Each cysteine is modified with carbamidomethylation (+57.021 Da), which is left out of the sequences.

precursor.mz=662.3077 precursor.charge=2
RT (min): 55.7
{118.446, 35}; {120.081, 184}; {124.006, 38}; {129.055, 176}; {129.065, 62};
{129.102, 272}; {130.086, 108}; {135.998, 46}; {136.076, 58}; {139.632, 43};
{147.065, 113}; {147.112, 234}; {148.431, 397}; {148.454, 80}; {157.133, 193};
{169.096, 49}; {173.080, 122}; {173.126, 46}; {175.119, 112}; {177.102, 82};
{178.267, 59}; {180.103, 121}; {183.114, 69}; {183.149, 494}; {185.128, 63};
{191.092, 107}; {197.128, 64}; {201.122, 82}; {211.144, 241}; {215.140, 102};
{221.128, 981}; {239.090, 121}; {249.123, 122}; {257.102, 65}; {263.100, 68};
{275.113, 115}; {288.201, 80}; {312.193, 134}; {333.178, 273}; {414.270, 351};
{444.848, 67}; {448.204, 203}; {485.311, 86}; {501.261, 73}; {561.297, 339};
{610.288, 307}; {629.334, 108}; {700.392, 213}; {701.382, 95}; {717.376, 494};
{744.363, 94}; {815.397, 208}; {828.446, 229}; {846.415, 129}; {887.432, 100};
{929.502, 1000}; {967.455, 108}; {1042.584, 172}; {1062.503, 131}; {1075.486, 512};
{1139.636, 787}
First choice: TFDNEGVIDGEK
Posterior probability: 0.99
Close rivals: n/a
PTMs: none | Calculated mass: 1322.5990 Da | Precursor error: +1.4 ppm | Intensity explained: 30% | Bonds covered: 6 of 11 | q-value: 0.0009 | Protein match: EF-hand domain-containing protein (g.14571, A0A1B6F9K6) | Position in protein: 146-157 | Neutral mass: 1322.601 Da
Matched peaks:
221.128  a2
1075.486  y10
717.376  y7
333.178  y3
129.102  y1-18
147.112  y1
448.204  y4
120.081  F immonium
846.415  y8
249.123  b2
130.086  y1-17

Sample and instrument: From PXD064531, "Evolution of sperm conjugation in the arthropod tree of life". Experimental condition: organism: Cuerna striata; material: spermatostyles (pooled from several males); extract: SDS-PAGE gel slice, in-gel tryptic digest; fraction: gel slice 3. Peptides were generated by digestion with trypsin. Mass spectrometer: Orbitrap Fusion Lumos.